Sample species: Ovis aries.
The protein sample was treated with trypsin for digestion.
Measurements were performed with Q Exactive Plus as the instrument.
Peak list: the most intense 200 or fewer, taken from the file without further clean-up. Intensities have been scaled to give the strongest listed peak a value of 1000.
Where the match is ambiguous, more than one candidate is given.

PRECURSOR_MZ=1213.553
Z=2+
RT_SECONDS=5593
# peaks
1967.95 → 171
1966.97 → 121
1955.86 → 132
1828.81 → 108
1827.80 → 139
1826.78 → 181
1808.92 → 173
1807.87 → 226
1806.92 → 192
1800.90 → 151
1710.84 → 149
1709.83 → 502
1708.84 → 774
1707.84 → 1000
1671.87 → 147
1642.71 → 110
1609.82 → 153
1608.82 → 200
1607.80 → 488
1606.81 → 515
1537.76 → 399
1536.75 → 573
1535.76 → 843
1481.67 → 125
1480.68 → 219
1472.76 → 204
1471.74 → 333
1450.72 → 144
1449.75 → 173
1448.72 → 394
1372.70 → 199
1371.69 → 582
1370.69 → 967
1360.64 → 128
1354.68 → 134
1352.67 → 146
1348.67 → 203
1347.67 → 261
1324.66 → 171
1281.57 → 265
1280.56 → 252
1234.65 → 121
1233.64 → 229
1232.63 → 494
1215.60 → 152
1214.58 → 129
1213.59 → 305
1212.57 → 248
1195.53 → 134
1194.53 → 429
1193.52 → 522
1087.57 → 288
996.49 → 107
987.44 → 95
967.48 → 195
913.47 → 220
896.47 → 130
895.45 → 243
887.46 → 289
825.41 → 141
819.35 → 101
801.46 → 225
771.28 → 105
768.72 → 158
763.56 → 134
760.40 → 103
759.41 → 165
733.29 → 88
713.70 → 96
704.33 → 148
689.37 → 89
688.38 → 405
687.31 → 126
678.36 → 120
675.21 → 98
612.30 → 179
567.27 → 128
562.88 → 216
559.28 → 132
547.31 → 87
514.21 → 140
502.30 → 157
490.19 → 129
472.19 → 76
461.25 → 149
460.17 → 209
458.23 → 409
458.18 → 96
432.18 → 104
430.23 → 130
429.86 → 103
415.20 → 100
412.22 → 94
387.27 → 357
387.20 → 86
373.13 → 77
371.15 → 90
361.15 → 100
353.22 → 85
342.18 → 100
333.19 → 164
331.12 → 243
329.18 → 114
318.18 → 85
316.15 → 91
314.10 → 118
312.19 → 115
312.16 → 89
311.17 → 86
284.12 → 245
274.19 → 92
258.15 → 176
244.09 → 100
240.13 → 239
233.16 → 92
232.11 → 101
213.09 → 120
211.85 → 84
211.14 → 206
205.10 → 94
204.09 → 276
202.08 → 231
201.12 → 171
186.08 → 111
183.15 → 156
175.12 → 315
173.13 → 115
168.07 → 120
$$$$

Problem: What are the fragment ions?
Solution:
y1 +R 175.12
y2 +V 274.19
y3 +L 387.27
y4 +D 502.30
y5 +W 688.38
y6 +I 801.46
y10 1232.63
y11 +D 1347.67
y12 +T 1448.72
y13 +S 1535.76
y14 +A 1606.81
y15 +T 1707.84
y16 +V 1806.92
y17 +C[+57.0215] 1966.97
b2 +SN 202.08
b3 +E 331.12
b4 +E 460.17
y10-17 1215.60
y16-17^2 895.45
b3-17 314.10
internal C[+57.0215]VT 361.15
internal IWD 415.20
y10 iso1 1233.64
y11 iso1 1348.67
y13 iso1 1536.75
y13 iso2 1537.76
y14 iso1 1607.80
y15 iso1 1708.84
y15 iso2 1709.83
y15 iso3 1710.84

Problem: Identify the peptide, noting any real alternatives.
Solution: SNEEC[+57.0215]VTASTDGTC[+57.0215]IIWDLVR
Assignment confidence: confident

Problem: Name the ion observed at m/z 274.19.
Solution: The ion at m/z 274.19 is y2, corresponding to the last 2 residues (VR), charge 1+.

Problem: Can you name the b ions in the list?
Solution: b2, b3 and b4.

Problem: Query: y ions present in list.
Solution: y1, y2, y3, y4, y5, y6, y10, y11, y12, y13, y14, y15, y16 and y17.